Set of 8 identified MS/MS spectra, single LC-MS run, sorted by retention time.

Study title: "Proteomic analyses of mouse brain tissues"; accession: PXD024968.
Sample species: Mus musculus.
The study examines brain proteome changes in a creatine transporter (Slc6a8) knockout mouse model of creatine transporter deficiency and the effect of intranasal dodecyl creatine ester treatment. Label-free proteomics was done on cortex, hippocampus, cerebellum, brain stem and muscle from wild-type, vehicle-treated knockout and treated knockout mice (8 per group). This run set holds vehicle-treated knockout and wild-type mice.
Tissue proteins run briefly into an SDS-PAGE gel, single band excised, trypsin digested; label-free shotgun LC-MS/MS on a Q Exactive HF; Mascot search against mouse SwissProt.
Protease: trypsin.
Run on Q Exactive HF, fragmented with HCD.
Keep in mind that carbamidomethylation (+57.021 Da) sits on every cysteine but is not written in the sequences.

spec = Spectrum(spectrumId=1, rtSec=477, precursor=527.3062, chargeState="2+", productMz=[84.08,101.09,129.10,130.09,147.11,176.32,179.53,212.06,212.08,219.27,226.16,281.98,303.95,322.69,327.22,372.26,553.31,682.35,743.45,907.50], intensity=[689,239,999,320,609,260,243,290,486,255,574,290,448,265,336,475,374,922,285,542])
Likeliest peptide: ARVPEEPKK
Posterior probability: 0.98
Precursor mass error: +0.0 ppm | Source protein: Titin (Ttn, A2ASS6) | Location: 10535-10543
Peak assignments:
| m/z | ion |
|---|---|
| 147.11 | y(1) +K |
| 372.26 | y(3) +PK |
| 327.22 | b(3) +ARV |
| 553.31 | b(5) +PE |
| 682.35 | b(6) +E |
| 907.50 | b(8) +PK |
| 129.10 | y(1)-H2O |
| 130.09 | y(1)-NH3 |
| 226.16 | PK internal |
| 84.08 | imm(K-NH3) |

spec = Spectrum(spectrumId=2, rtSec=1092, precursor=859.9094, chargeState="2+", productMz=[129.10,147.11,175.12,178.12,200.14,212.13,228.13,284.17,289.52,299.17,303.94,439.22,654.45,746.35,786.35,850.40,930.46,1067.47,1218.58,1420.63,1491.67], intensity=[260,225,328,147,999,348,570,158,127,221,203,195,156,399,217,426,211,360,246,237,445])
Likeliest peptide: NIASDCKYKEAYEK
Posterior probability: 0.90
Precursor mass error: +3.6 ppm | Source protein: Nebulin (Neb, A0A571BF58) | Location: 1564-1577
Peak assignments:
| m/z | ion |
|---|---|
| 147.11 | y(1) +K |
| 439.22 | y(3) +YE |
| 930.46 | y(7) |
| 1218.58 | y(9) +CK |
| 1420.63 | y(11) +SD |
| 1491.67 | y(12) +A |
| 746.35 | y(12)++ |
| 228.13 | b(2) +NI |
| 299.17 | b(3) +A |
| 129.10 | y(1)-H2O |
| 200.14 | a(2) |

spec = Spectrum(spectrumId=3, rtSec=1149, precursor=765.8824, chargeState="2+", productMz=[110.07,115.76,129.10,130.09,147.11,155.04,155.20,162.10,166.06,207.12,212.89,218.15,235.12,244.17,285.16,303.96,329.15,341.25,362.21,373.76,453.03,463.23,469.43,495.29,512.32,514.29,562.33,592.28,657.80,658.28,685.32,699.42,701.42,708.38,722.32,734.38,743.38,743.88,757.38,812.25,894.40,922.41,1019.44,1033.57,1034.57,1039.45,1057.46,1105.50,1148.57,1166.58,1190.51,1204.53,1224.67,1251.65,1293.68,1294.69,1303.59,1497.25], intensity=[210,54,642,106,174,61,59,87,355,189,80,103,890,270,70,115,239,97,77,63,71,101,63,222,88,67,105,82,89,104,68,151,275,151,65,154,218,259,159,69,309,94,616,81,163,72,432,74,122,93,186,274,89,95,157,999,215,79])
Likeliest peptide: KVLGNPSNEEMNAK
Posterior probability: 0.99
Precursor mass error: -0.4 ppm | Source protein: Myosin light chain 1/3, skeletal muscle isoform (Myl1, P05977) | Location: 87-100
Peak assignments:
| m/z | ion |
|---|---|
| 147.11 | y(1) +K |
| 218.15 | y(2) +A |
| 463.23 | y(4) +MN |
| 592.28 | y(5) +E |
| 922.41 | y(8) +SNE |
| 1019.44 | y(9) +P |
| 1190.51 | y(11) +GN |
| 1303.59 | y(12) +L |
| 341.25 | b(3) +KVL |
| 512.32 | b(5) +GN |
| 129.10 | y(1)-H2O |
| 130.09 | y(1)-NH3 |
| 495.29 | b(5)-NH3 |
| 757.38 | parent-NH3++ |

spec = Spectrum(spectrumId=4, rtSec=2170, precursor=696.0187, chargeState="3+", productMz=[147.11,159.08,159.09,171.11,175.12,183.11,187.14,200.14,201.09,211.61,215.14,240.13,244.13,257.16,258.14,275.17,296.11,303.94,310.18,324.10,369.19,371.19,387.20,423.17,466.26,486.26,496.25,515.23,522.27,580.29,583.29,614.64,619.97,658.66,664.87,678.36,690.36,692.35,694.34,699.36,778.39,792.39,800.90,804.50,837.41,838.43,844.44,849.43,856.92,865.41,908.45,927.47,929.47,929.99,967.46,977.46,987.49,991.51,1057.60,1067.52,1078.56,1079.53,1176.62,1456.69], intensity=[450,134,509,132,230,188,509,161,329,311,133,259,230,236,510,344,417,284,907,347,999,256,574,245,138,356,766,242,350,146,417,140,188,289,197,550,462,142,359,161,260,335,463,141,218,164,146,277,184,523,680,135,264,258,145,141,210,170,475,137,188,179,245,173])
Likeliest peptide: LDKENVLDRAEQAEAEQK
Posterior probability: 0.90
Precursor mass error: +0.2 ppm | Source protein: Tropomyosin alpha-3 chain (Tpm3, P21107) | Location: 14-31
Peak assignments:
| m/z | ion |
|---|---|
| 147.11 | y(1) +K |
| 275.17 | y(2) +Q |
| 580.29 | y(10)++ |
| 694.34 | y(12)++ +LD |
| 800.90 | y(14)++ +NV |
| 865.41 | y(15)++ +E |
| 929.47 | y(16)++ +K |
| 486.26 | b(4) |
| 699.36 | b(6) +NV |
| 927.47 | b(8) +LD |
| 257.16 | y(2)-H2O |
| 258.14 | y(2)-NH3 |
| 792.39 | y(14)-NH3++ |
| 856.92 | y(15)-NH3++ |

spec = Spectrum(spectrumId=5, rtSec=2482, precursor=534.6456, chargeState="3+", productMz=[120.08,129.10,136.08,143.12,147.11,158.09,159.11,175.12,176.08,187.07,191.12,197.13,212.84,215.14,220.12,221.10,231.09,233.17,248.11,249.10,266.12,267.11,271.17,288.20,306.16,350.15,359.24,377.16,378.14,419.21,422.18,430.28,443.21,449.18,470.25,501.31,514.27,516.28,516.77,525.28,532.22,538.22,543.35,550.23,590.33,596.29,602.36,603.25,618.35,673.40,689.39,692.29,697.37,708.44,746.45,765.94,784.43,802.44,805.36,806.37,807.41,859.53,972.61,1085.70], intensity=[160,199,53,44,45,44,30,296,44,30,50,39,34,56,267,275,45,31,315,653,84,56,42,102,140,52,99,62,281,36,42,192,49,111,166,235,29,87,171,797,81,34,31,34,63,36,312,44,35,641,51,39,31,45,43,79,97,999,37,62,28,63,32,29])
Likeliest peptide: ADGSSVLIIKDVTRK
Posterior probability: 0.90
Precursor mass error: +0.1 ppm | Source protein: Titin (Ttn, A2ASS6) | Location: 20739-20753
Peak assignments:
| m/z | ion |
|---|---|
| 147.11 | y(1) +K |
| 618.35 | y(5) |
| 746.45 | y(6) +K |
| 859.53 | y(7) +I |
| 430.28 | y(7)++ |
| 972.61 | y(8) +I |
| 1085.70 | y(9) +L |
| 543.35 | y(9)++ |
| 708.44 | y(13)++ |
| 765.94 | y(14)++ +D |
| 187.07 | b(2) +AD |
| 129.10 | y(1)-H2O |

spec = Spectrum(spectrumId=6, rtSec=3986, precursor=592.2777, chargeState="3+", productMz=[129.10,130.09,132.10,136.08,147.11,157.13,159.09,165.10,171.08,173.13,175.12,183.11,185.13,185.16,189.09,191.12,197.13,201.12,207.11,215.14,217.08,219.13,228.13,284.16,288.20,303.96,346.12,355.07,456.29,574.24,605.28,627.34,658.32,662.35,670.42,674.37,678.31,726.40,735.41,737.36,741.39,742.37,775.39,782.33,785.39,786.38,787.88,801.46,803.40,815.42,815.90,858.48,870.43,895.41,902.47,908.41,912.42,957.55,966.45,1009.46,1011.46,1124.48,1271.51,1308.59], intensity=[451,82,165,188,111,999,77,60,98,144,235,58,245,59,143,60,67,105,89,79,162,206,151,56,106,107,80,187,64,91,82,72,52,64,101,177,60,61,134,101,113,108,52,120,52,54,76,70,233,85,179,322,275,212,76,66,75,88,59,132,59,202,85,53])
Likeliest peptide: AISEELDHALNDM[+15.9949]TSI
Posterior probability: 0.90
Precursor mass error: +1.2 ppm | Source protein: Tropomyosin alpha-1 chain (Tpm1, P58771) | Location: 269-284
Peak assignments:
| m/z | ion |
|---|---|
| 132.10 | y(1) +I |
| 219.13 | y(2) +S |
| 185.13 | b(2) +AI |
| 895.41 | b(8) |
| 966.45 | b(9) +A |
| 1308.59 | b(12) +LND |
| 201.12 | y(2)-H2O |
| 157.13 | a(2) |
| 346.12 | SEE internal |

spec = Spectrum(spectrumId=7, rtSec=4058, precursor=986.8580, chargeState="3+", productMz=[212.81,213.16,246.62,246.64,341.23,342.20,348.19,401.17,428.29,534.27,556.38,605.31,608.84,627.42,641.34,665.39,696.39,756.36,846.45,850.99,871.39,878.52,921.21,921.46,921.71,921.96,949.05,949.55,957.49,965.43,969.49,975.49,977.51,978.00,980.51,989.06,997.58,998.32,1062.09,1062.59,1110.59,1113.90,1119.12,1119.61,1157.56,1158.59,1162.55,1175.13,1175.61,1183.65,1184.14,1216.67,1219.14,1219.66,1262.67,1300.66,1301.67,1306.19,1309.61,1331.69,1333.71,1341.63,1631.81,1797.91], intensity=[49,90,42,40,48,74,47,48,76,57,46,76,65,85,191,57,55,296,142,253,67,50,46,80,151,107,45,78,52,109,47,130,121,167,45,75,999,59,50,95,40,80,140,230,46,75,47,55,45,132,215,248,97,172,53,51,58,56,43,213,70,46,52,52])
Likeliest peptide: SLFSSAENEPPVPLVGNWRPPQPVKGR
Posterior probability: 0.90
Precursor mass error: +0.3 ppm | Source protein: Carbonic anhydrase 3 (Ca3, P16015) | Location: 227-253
Peak assignments:
| m/z | ion |
|---|---|
| 878.52 | y(8) |
| 696.39 | y(12)++ |
| 850.99 | y(15)++ +PLV |
| 949.05 | y(17)++ +PV |
| 997.58 | y(18)++ +P |
| 1062.09 | y(19)++ +E |
| 1119.12 | y(20)++ +N |
| 1183.65 | y(21)++ +E |
| 1219.14 | y(22)++ +A |
| 1262.67 | y(23)++ +S |
| 1306.19 | y(24)++ +S |
| 348.19 | b(3) +SLF |
| 965.43 | b(9) |
| 989.06 | y(18)-NH3++ |
| 1110.59 | y(20)-NH3++ |
| 1175.13 | y(21)-NH3++ |
| 949.55 | y(17)++ iso1 |
| 1062.59 | y(19)++ iso1 |

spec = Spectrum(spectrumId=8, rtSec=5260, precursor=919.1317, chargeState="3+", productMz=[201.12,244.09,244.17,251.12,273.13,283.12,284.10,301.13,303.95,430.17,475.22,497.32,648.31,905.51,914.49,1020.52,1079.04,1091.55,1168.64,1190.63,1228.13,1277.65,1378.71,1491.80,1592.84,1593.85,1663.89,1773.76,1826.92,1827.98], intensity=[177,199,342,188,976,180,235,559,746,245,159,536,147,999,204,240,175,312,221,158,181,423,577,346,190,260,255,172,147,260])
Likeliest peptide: NWEGLESLYATLTSVADPSKTFTPK
Posterior probability: 0.99
Precursor mass error: -0.7 ppm | Source protein: Dehydrogenase/reductase SDR family member 7C (Dhrs7c, Q8CHS7) | Location: 70-94
Peak assignments:
| m/z | ion |
|---|---|
| 244.17 | y(2) +PK |
| 905.51 | y(8) |
| 1020.52 | y(9) +D |
| 1091.55 | y(10) +A |
| 1190.63 | y(11) +V |
| 1277.65 | y(12) +S |
| 1378.71 | y(13) +T |
| 1491.80 | y(14) +L |
| 1592.84 | y(15) +T |
| 1663.89 | y(16) +A |
| 1826.92 | y(17) +Y |
| 1228.13 | y(23)++ |
| 301.13 | b(2) +NW |
| 430.17 | b(3) +E |
| 283.12 | b(2)-H2O |
| 284.10 | b(2)-NH3 |
| 273.13 | a(2) |
| 201.12 | SL internal |
| 1593.85 | y(15) iso1 |